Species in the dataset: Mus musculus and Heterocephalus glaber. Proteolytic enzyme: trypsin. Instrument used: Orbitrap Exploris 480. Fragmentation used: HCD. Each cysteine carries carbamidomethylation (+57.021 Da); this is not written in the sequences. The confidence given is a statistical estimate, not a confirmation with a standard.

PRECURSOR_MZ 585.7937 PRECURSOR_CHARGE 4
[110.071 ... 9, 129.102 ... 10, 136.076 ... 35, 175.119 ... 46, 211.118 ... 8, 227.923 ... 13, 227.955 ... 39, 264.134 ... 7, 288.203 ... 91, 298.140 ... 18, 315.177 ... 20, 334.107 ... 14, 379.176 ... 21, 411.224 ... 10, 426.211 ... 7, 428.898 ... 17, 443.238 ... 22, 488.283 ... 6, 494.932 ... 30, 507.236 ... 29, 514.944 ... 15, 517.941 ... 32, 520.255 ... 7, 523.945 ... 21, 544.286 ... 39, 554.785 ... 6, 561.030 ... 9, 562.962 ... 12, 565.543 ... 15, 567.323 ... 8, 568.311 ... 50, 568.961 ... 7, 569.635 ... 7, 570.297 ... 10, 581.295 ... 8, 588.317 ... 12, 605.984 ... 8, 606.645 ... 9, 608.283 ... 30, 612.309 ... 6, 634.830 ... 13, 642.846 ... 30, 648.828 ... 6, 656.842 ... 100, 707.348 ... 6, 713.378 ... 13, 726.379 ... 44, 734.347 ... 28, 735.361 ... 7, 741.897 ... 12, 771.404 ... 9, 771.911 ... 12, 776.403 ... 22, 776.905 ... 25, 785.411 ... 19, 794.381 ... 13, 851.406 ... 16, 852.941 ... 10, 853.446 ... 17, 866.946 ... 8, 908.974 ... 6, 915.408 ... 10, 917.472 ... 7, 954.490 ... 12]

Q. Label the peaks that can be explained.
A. 175.119 y1 +R; 379.176 y3 +GM[+15.9949]; 507.236 y4 +Q; 608.283 y5 +T; 915.408 y8 +GSY; 520.255 b4; 734.347 b6 +VD; 588.317 b10^2; 656.842 b11^2 +H; 713.378 b12^2 +L; 741.897 b13^2 +G; 494.932 b13^3; 785.411 b14^2 +S; 523.945 b14^3; 866.946 b15^2 +Y; 917.472 b16^2 +T; 315.177 y3-CH4SO; 443.238 y4-CH4SO; 544.286 y5-CH4SO; 707.348 y6-CH4SO; 794.381 y7-CH4SO; 851.406 y8-CH4SO; 211.118 b2-NH3; 776.403 b14-H2O^2; 776.905 b14-NH3^2; 581.295 precursor-H2O^4; 110.071 imm H; 136.076 imm Y

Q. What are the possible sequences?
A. AREYVDALRTHLGSYTQGM[+15.9949]R
Probability correct: 0.99

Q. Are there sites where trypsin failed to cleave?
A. 2 skipped, after R2 and R9.

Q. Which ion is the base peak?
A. m/z: 656.842 | Ion: b11^2 | Description: the first 11 residues (AREYVDALRTH), charge 2+

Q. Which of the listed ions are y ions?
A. y1, y3, y4, y5 and y8.

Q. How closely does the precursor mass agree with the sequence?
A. Theoretical m/z 585.7933; mass error +0.7 ppm.